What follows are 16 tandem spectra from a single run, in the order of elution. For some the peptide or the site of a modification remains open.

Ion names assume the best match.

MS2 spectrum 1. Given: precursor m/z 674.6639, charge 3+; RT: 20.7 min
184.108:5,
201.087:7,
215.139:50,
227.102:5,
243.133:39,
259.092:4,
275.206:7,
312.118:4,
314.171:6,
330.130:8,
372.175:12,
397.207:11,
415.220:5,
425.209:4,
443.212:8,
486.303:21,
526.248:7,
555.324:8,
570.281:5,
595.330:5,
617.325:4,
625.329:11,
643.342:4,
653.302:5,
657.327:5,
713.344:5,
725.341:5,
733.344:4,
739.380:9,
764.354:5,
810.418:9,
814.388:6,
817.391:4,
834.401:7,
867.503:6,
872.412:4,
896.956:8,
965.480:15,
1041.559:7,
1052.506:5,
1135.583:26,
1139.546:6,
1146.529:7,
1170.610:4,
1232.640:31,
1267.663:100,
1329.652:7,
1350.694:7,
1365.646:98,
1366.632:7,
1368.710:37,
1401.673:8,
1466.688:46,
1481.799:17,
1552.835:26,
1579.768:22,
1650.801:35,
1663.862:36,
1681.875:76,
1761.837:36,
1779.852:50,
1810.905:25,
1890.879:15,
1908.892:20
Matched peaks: 275.21 [y2 +KK] | 486.30 [y4 +PN] | 653.30 [y5 +S[+79.9663]] | 965.48 [y8 +PSK] | 1052.51 [y9 +S] | 1139.55 [y10 +S] | 570.28 [y10++] | 1365.65 [y12 +PE] | 1466.69 [y13 +T] | 1579.77 [y14 +L] | 1650.80 [y15 +A] | 1779.85 [y16 +E] | 1908.89 [y17 +E] | 243.13 [b2 +IE] | 372.18 [b3 +E] | 443.21 [b4 +A] | 555.32 [y5-H3PO4] | 867.50 [y8-H3PO4] | 1041.56 [y10-H3PO4] | 1170.61 [y11-H3PO4] | 1267.66 [y12-H3PO4] | 1368.71 [y13-H3PO4] | 725.34 [y13-NH3++] | 1481.80 [y14-H3PO4] | 1552.84 [y15-H3PO4] | 817.39 [y15-NH3++] | 1681.88 [y16-H3PO4] | 1761.84 [y16-H2O] | 1810.91 [y17-H3PO4] | 1890.88 [y17-H2O] | 215.14 [a2] | 415.22 [a4] | 201.09 [int EA] | 227.10 [int PE] | 259.09 [int EE] | 312.12 [int EEA-H2O] | 314.17 [int EAL] | 330.13 [int EEA]
Proposed sequence: IEEALTPESSPSKS[+79.9663]PNKK
Confidence in the match: 99%
Likely interfering peptide: NPPDIAGSPSHVR (2+, m/z 673.84): 595.33 [y5] | 739.38 [y7] | 810.42 [y8] | 1135.58 [y11] | 1232.64 [y12]

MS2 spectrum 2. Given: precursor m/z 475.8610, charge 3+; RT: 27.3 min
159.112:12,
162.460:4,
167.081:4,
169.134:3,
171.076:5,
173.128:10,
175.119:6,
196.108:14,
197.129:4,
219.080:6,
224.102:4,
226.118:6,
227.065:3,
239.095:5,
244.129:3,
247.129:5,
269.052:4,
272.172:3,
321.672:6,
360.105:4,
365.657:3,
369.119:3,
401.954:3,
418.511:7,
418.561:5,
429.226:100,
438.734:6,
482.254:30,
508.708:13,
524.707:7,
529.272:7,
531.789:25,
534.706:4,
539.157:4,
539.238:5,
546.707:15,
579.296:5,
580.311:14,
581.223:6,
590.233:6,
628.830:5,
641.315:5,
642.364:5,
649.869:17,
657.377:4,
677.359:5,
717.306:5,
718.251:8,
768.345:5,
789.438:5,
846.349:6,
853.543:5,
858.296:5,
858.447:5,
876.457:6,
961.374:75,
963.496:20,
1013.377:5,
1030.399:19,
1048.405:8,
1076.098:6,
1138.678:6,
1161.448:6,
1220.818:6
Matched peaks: 247.13 [y2 +LD] | 244.13 [b2 +DK] | 717.31 [b6] | 846.35 [b7 +E] | 961.37 [b8 +D] | 546.71 [b9++ +M] | 590.23 [b10++ +S] | 226.12 [b2-H2O] | 581.22 [b10-H2O++] | 360.11 [int DDE]
Proposed sequence: DKKDDDEDMSLD
Confidence in the match: 99%

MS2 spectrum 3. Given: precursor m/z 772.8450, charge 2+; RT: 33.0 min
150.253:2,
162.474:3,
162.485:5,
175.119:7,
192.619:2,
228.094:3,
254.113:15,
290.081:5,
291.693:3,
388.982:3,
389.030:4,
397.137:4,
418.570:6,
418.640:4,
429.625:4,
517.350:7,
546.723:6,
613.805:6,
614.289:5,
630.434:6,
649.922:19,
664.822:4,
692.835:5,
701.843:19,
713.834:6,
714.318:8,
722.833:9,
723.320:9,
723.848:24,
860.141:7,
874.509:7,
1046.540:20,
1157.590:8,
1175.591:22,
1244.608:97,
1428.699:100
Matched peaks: 175.12 [y1 +R] | 517.35 [y4 +TLK] | 630.43 [y5 +I] | 874.51 [y7 +ED] | 1046.54 [y9 +GD] | 1175.59 [y10 +E] | 1157.59 [y10-H2O] | 1244.61 [y11-H3PO4] | 723.85 [parent-H3PO4++]
Proposed sequence: TTS[+79.9663]EGDEDITLKR
Confidence in the match: 50%
Close rivals: T[+79.9663]TSEGDEDITLKR 40%; TT[+79.9663]SEGDEDITLKR 10%
Too few site-determining ions to place the modification firmly.

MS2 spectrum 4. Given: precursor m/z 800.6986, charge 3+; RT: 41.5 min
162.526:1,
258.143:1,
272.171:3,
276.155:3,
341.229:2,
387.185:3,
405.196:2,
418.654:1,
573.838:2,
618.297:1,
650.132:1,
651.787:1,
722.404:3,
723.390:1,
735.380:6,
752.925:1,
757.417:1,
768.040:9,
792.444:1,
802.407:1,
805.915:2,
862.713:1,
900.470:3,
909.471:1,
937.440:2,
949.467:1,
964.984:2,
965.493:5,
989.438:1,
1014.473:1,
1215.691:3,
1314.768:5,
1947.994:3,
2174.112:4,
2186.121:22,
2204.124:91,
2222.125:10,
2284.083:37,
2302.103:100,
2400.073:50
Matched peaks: 276.16 [y2 +EK] | 405.20 [y3 +E] | 341.23 [b3 +IAR] | 573.84 [b11++] | 258.14 [y2-H2O] | 387.19 [y3-H2O] | 989.44 [y9-H3PO4] | 1215.69 [b12-H3PO4] | 1314.77 [b13-H3PO4] | 722.40 [b14-H3PO4++] | 805.92 [b15-H3PO4++] | 949.47 [b18-H3PO4++] | 768.04 [parent-H3PO4+++] | 2400.07 [parent]
Proposed sequence: IARPIRPSPASS[+79.9663]VES[+79.9663]ATDEEK
Confidence in the match: 60%
Close rivals: IARPIRPS[+79.9663]PASSVES[+79.9663]ATDEEK 15%; IARPIRPSPAS[+79.9663]SVES[+79.9663]ATDEEK 5%; something unlisted 20%
Too few site-determining ions to place the modification firmly.

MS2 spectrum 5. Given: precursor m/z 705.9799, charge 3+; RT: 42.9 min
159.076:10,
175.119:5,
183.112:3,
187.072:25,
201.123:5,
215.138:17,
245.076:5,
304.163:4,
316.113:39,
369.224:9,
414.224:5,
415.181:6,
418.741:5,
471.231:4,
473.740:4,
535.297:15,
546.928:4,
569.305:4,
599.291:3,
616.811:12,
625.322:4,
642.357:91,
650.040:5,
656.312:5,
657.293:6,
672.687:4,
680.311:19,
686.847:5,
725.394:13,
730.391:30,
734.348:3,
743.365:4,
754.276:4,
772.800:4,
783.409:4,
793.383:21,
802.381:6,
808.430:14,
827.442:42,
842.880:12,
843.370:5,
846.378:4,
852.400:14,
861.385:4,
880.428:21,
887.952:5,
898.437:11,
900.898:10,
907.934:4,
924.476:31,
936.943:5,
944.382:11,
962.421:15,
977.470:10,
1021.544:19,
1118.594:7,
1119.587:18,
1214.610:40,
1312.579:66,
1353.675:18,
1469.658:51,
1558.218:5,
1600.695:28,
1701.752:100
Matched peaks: 175.12 [y1 +R] | 304.16 [y2 +E] | 642.36 [y5 +PQL] | 1469.66 [y12] | 1600.70 [y13 +M] | 1701.75 [y14 +T] | 900.90 [y15++ +V] | 187.07 [b2 +AD] | 316.11 [b3 +E] | 415.18 [b4 +V] | 625.32 [y5-NH3] | 725.39 [y6-H3PO4] | 802.38 [y14-H3PO4++] | 159.08 [a2] | 183.11 [int VT-H2O] | 201.12 [int VT] | 245.08 [int DE]
Proposed sequence: ADEVTMSESNKTT[+79.9663]PQLER
Confidence in the match: 95%

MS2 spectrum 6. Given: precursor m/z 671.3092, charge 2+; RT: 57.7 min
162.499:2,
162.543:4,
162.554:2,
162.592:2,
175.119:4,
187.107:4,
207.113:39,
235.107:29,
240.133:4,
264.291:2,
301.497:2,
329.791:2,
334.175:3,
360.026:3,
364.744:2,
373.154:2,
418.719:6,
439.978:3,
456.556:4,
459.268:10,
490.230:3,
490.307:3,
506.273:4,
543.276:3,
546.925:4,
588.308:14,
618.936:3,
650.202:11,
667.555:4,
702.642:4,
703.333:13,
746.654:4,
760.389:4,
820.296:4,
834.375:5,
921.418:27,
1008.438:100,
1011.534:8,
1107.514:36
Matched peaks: 175.12 [y1 +R] | 459.27 [y4 +GVQ] | 588.31 [y5 +E] | 703.33 [y6 +D] | 834.38 [y7 +M] | 921.42 [y8 +S] | 1008.44 [y9 +S] | 1107.51 [y10 +V] | 235.11 [b2 +SF] | 334.18 [b3 +V] | 490.23 [b5-H2O] | 207.11 [a2] | 187.11 [int VS]
Proposed sequence: SFVSSMDEGVQR
Confidence in the match: 99%

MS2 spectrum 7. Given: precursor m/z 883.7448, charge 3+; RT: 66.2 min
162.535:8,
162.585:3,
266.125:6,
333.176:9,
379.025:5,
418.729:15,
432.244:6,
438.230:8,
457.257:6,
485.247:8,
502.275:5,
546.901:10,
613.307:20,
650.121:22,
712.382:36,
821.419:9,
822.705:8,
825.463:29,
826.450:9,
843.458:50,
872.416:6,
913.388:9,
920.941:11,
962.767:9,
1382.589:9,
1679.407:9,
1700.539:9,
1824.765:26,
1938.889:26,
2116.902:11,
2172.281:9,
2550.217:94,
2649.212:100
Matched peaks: 333.18 [y3 +ADK] | 432.24 [y4 +V] | 843.46 [y8] | 1824.77 [y16] | 485.25 [b4] | 613.31 [b5 +Q] | 712.38 [b6 +V] | 825.46 [b7 +I] | 457.26 [a4] | 2649.21 [parent]
Proposed sequence: ALYHQVIGPC[+57.0215]KPC[+57.0215]S[+79.9663]DPNLSVADK
Confidence in the match: 90%

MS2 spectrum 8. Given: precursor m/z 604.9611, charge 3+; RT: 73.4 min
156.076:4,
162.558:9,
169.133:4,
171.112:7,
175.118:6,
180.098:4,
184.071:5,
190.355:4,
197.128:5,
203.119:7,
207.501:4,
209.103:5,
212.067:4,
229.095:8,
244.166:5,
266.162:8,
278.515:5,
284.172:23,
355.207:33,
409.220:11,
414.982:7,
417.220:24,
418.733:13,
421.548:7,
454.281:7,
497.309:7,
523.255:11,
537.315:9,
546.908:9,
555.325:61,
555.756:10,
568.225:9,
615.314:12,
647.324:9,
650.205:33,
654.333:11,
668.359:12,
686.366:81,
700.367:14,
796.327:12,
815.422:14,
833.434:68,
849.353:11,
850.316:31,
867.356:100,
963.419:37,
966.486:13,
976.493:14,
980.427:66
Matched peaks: 284.17 [y2 +HK] | 355.21 [y3 +A] | 454.28 [y4 +V] | 555.33 [y5 +T] | 686.37 [y6 +M] | 833.43 [y7 +F] | 417.22 [y7++] | 229.10 [b2 +NN] | 796.33 [b7] | 867.36 [b8 +A] | 980.43 [b9 +I] | 266.16 [y2-H2O] | 537.32 [y5-H2O] | 668.36 [y6-H2O] | 815.42 [y7-H2O] | 212.07 [b2-NH3] | 849.35 [b8-H2O] | 850.32 [b8-NH3] | 963.42 [b9-NH3] | 555.76 [b10-NH3++] | 171.11 [int VA] | 209.10 [int AH] | 409.22 [int TVAH]
Proposed sequence: NNSDHVEAIFMTVAHK
Confidence in the match: 99%

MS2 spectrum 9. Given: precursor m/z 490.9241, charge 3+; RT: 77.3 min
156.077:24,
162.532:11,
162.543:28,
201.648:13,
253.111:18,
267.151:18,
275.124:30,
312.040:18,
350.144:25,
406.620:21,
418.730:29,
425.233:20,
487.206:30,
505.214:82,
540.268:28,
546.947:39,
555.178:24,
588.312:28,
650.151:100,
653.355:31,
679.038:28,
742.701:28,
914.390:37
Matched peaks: 156.08 [y1 +H] | 505.21 [y4 +PDH] | 253.11 [y4++] | 540.27 [b5] | 653.36 [b6 +L] | 275.12 [y2-H2O] | 487.21 [y4-H2O] | 350.14 [int PDH]
Proposed sequence: LPEEALLTVPDHH
Confidence in the match: 90%

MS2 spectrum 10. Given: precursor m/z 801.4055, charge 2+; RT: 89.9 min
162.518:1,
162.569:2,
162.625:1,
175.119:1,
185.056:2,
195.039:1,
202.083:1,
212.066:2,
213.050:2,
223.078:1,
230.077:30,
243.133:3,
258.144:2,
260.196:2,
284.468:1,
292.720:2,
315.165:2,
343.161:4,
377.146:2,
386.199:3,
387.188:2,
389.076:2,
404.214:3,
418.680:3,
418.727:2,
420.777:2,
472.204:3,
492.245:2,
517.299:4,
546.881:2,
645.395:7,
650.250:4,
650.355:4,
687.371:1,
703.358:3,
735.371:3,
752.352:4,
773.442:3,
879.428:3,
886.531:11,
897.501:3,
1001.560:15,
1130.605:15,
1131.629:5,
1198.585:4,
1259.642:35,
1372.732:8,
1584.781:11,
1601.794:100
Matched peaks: 404.21 [y3 +QEK] | 517.30 [y4 +L] | 645.40 [y5 +K] | 773.44 [y6 +Q] | 886.53 [y7 +L] | 1001.56 [y8 +D] | 1130.61 [y9 +E] | 1259.64 [y10 +E] | 1372.73 [y11 +I] | 230.08 [b2 +DN] | 343.16 [b3 +I] | 472.20 [b4 +E] | 1198.59 [b10] | 258.14 [y2-H2O] | 386.20 [y3-H2O] | 387.19 [y3-NH3] | 735.37 [y12-NH3++] | 212.07 [b2-H2O] | 213.05 [b2-NH3] | 202.08 [a2] | 315.17 [a3] | 1601.79 [parent] | 243.13 [int IE]
Proposed sequence: DNIEEDLQKLQEK
Confidence in the match: 99%

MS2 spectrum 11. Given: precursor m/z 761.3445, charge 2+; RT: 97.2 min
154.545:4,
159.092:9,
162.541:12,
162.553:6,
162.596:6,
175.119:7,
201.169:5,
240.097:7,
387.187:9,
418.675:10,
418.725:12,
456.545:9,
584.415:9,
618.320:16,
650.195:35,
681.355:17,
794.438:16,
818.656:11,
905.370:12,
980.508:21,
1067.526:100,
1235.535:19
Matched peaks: 175.12 [y1 +R] | 681.36 [y5] | 794.44 [y6 +I] | 980.51 [y8 +GE] | 1067.53 [y9 +S] | 618.32 [y11-H3PO4++] | 387.19 [int SGEI]
Proposed sequence: STS[+79.9663]VSGEIYTLER
Confidence in the match: 40%
Close rivals: S[+79.9663]TSVSGEIYTLER 35%; ST[+79.9663]SVSGEIYTLER 20%
Too few site-determining ions to place the modification firmly.

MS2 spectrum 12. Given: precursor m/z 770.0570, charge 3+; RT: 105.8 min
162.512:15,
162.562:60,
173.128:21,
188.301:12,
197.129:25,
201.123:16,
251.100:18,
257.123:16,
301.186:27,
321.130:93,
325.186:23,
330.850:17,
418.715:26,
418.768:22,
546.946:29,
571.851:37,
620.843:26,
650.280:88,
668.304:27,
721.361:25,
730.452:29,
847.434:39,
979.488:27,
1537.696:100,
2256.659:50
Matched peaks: 301.19 [y3 +PGK] | 668.30 [y6 +LSS[+79.9663]] | 979.49 [y9 +PTL] | 201.12 [b2 +TV] | 847.43 [b8] | 173.13 [a2] | 257.12 [int QGA] | 325.19 [int PVQ]
Proposed sequence: TVVQGAQYPVQASPTLLSS[+79.9663]PGK
Confidence in the match: 45%
Close rivals: TVVQGAQYPVQASPTLLS[+79.9663]SPGK 10%; something unlisted 45%
Too few site-determining ions to place the modification firmly.

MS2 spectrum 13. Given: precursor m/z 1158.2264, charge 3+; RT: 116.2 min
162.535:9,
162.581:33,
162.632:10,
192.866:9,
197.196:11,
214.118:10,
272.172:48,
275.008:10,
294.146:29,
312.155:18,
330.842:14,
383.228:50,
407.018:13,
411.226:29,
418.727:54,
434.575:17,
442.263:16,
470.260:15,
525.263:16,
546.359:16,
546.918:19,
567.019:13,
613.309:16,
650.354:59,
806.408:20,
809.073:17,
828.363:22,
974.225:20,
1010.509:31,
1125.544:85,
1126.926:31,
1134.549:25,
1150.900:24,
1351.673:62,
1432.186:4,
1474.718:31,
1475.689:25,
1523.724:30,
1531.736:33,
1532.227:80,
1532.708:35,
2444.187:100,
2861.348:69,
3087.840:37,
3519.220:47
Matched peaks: 546.36 [y5] | 1010.51 [y9] | 1125.54 [y10 +D] | 2444.19 [y23] | 2861.35 [y27] | 1474.72 [y28++ +S] | 1531.74 [y29++ +N] | 312.16 [b3 +[-17.0265]-QTV] | 411.23 [b4 +V] | 525.26 [b5 +N] | 294.15 [b3-H2O] | 383.23 [a4] | 1532.23 [y29++ isotope]
Proposed sequence: [-17.0265]-QTVVNSC[+57.0215]GTVGLVHAVANNQDSIDFDSDSALKK
Confidence in the match: 90%

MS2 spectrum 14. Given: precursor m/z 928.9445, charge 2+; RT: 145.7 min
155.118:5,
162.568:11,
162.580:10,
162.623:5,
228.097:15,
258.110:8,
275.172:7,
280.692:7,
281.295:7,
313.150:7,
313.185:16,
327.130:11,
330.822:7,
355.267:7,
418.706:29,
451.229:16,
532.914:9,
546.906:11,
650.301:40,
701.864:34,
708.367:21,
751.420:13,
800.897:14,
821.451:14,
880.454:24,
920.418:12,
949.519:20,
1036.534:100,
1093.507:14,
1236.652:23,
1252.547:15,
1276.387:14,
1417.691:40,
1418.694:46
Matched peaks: 451.23 [y3 +FER] | 708.37 [y6 +SAV] | 821.45 [y7 +L] | 949.52 [y8 +Q] | 1036.53 [y9 +S] | 1236.65 [y11 +TV] | 258.11 [b3 +ADA] | 701.86 [y13-H3PO4++] | 920.42 [parent-NH3++]
Proposed sequence: ADAVS[+79.9663]PTVSQLSAVFER
Confidence in the match: 98%

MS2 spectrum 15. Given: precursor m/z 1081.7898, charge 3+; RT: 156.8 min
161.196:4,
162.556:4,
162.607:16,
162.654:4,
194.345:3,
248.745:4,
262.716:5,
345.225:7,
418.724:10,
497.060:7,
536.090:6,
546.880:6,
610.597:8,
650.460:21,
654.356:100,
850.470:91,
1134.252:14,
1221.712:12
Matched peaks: 345.23 [y3 +AVR] | 654.36 [y6 +PPD] | 850.47 [y8 +PV]
Proposed sequence: SYET[+79.9663]PPPS[+79.9663]PC[+57.0215]AFMDPSLNNQPVPPDAVR
Confidence in the match: 15%
Close rivals: SYETPPPS[+79.9663]PC[+57.0215]AFMDPS[+79.9663]LNNQPVPPDAVR 10%; SYET[+79.9663]PPPSPC[+57.0215]AFMDPS[+79.9663]LNNQPVPPDAVR 10%; S[+79.9663]YETPPPS[+79.9663]PC[+57.0215]AFMDPSLNNQPVPPDAVR 5%; something unlisted 60%
Too few site-determining ions to place the modification firmly.

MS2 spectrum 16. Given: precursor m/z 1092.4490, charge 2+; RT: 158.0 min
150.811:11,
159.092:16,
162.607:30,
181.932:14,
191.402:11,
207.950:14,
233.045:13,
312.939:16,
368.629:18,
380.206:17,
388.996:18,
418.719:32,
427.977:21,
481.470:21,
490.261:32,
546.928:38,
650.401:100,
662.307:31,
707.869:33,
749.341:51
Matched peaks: 490.26 [y4] | 662.31 [y6 +GD] | 749.34 [y7 +S] | 159.09 [imm W]
Proposed sequence: DFWETFGSNS[+79.9663]ALSGDSVER
Confidence in the match: 30%
Close rivals: DFWETFGS[+79.9663]NSALSGDSVER 15%; DFWET[+79.9663]FGSNSALSGDSVER 15%; something unlisted 40%
Too few site-determining ions to place the modification firmly.

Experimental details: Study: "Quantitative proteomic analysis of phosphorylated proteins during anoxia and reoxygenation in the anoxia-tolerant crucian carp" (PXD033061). The sample material stems from Carassius carassius. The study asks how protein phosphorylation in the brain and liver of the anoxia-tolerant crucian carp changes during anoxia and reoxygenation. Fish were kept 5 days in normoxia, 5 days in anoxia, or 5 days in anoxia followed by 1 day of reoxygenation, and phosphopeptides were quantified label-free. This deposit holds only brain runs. The sample: material: brain; extract: phosphopeptides (TiO2 enrichment). The digestion used trypsin. Source instrument: Q Exactive.